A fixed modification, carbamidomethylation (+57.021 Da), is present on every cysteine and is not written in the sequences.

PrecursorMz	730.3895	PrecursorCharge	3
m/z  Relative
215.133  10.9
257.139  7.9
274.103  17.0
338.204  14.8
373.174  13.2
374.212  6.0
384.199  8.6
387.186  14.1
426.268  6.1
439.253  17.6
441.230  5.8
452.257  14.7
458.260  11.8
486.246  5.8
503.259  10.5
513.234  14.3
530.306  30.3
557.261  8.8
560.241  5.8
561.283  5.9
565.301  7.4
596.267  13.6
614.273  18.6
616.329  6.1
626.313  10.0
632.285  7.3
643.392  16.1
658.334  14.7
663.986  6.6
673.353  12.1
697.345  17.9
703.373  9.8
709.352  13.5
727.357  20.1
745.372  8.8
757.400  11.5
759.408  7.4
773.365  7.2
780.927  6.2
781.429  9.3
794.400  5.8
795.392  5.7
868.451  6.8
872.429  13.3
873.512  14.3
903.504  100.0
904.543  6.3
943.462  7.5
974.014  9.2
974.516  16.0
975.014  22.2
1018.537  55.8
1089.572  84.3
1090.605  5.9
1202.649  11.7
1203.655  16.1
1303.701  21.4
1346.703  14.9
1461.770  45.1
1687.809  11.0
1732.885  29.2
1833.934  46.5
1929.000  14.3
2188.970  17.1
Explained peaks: internal TGD 274.10, b3-18 338.20, internal TGDV 373.17, internal HFV 384.20, internal LTGD 387.19, b4-18 439.25, y7^2 452.26, y4 530.31, internal YLHF 561.28, y5 643.39, internal PYLHF 658.33, internal PYLHFV 757.40, y14^2 780.93, y14^2 13C 781.43, y7 903.50, y18^2 974.01, y18^2 13C 974.52, y18^2 13C2 975.01, y8 1018.54, y9 1089.57, y10 1202.65, y10 13C 1203.66, y11 1303.70, y13 1461.77, y16 1732.89, y17 1833.93, y18-18 1929.00
Rank 1: EILTGDVGTTIADPYLHFVK [near certain, 99%]
Mods: none; Theoretical neutral mass: 2188.1416 Da; Explained intensity: 64%; Measured neutral mass: 2188.147 Da; Order not shown by the fragments: E1-I2, G5-D6, G8-T9, P14-Y15, H17-K20

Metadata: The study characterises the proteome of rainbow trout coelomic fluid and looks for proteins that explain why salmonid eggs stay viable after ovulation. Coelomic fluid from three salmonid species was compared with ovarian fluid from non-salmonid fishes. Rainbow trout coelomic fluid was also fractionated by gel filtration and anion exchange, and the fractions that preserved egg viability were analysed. Proteins were proteolysed with trypsin. The experiment used timsTOF Pro as its mass spectrometer.